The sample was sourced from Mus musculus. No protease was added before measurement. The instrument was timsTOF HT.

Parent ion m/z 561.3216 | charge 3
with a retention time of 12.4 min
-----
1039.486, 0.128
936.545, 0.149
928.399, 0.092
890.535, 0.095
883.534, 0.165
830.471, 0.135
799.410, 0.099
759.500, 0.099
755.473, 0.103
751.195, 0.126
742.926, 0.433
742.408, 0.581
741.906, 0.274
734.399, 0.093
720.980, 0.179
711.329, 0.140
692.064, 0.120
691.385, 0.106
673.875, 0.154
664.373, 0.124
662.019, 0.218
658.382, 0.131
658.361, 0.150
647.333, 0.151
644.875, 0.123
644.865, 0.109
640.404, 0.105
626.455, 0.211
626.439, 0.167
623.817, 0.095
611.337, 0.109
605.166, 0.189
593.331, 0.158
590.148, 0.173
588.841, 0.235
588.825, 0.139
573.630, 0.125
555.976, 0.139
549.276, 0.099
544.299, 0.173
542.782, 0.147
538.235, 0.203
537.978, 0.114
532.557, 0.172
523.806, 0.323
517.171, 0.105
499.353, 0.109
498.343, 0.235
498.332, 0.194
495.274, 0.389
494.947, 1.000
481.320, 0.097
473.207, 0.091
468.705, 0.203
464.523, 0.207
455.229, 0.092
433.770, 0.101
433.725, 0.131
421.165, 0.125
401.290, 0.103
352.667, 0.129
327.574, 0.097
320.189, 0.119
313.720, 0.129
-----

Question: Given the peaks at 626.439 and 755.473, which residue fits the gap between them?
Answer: They sit 129.034 apart, and that matches glutamate (E) (residue mass 129.043).

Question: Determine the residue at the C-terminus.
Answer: Arginine, written R.

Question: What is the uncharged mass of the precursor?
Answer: 1680.943 Da, found by subtracting 1.00728 from the m/z and multiplying the difference by 3.

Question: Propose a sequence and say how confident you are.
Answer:
1. AKHGIEYQEKPLLR (prob. 0.99)

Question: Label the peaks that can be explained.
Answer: y3+ (401.29), y4+ (498.34), y5+ (626.44), y5++ (313.72), y6+ (755.47), y7+ (883.53), y8++ (523.81), y10++ (644.87), y12++ (741.91), b7+ (799.41), y4-NH3+ (481.32), y11-H2O++ (664.37), b8-H2O++ (455.23), b9-NH3+ (1039.49)

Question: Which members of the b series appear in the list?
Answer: b7.

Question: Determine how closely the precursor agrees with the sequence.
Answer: The m/z calculates to 561.3177, so the error is +7.0 ppm.

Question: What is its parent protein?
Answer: Acyl-CoA 6-desaturase (Fads2, Q9Z0R9), residues 408 to 421.